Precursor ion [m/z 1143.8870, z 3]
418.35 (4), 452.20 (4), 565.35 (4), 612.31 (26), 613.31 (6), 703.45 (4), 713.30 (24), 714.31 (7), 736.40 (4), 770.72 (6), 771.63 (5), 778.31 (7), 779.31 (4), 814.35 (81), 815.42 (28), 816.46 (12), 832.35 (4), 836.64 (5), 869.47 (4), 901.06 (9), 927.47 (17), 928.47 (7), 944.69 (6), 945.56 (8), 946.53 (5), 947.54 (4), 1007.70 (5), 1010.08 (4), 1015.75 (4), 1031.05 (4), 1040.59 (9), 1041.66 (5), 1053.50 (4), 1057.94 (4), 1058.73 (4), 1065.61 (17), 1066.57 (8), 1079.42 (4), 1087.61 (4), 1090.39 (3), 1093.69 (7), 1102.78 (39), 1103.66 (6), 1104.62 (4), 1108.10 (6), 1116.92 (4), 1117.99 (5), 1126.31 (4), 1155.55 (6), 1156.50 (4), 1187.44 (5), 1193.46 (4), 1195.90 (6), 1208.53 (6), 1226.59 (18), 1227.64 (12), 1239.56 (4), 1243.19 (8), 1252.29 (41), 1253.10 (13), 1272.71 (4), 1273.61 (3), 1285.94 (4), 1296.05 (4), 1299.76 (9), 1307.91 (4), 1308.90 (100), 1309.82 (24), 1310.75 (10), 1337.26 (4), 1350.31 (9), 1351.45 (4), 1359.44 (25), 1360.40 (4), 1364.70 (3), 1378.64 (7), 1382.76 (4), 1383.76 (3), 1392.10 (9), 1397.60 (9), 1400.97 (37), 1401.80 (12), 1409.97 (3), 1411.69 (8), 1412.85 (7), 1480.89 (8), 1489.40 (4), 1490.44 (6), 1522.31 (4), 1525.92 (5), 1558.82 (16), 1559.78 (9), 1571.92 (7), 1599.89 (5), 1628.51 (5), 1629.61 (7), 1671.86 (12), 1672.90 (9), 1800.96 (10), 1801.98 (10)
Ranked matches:
- (+304.21)-LFC(+57.02)SGPVSSATFLESC(+57.02)GVADLITTC(+57.02)YGGR, probability 99%
Elemental formula: C142[13C]7H234N36[15N]2O48S3
Precursor mass error: +0.5 ppm
Protein's organism: Homo sapiens
Observed mass: 3428.639 Da
Fragment matches: 418.35 [b1], 452.20 [y4], 565.35 [b2], 612.31 [y5], 613.31 [y5 iso1], 713.30 [y6], 714.31 [y6 iso1], 814.35 [y7], 869.47 [b5], 901.06 [b14^2+], 927.47 [y8], 928.47 [y8 iso1], 944.69 [b15^2+], 1010.08 [y18^2+], 1040.59 [y9], 1041.66 [y9 iso1], 1065.61 [b7], 1066.57 [b7 iso1], 1102.78 [b18^2+], 1155.55 [y10], 1156.50 [y10 iso1], 1226.59 [y11], 1227.64 [y11 iso1], 1243.19 [b21-18^2+], 1252.29 [b21^2+], 1299.76 [b22-18^2+], 1308.90 [b22^2+], 1350.31 [b23-18^2+], 1359.44 [b23^2+], 1364.70 [y13-18], 1382.76 [y13], 1400.97 [b24-18^2+], 1411.69 [b11], 1412.85 [b11 iso1], 1558.82 [b12], 1559.78 [b12 iso1], 1599.89 [b27^2+], 1671.86 [b13], 1672.90 [b13 iso1], 1800.96 [b14], 1801.98 [b14 iso1]

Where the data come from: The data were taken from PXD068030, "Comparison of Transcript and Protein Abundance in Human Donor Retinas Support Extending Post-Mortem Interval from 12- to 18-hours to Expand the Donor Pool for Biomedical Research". Source organism: Homo sapiens. The study tested whether extending the post-mortem interval from 12 to 18 hours changes transcript and protein abundance in human donor retinas. Paired eyes from 7 donors were used: the right eye retina was preserved at 12 hours and the left eye at 18 hours. Proteins were measured by TMTpro 16-plex quantitative proteomics, with all samples in one multiplex split into high-pH fractions. Sample conditions: material: retina (macular punch inferior to fovea); mixed in multiplex: post-mortem interval 12 h and 18 h, 7 donors; fraction: high pH fraction 32% acetonitrile. Peptides were produced with trypsin as the protease. The mass spectrometer used was Orbitrap Eclipse, with CID as the fragmentation method. Fragments were measured at unit resolution, so match them within 0.5 m/z.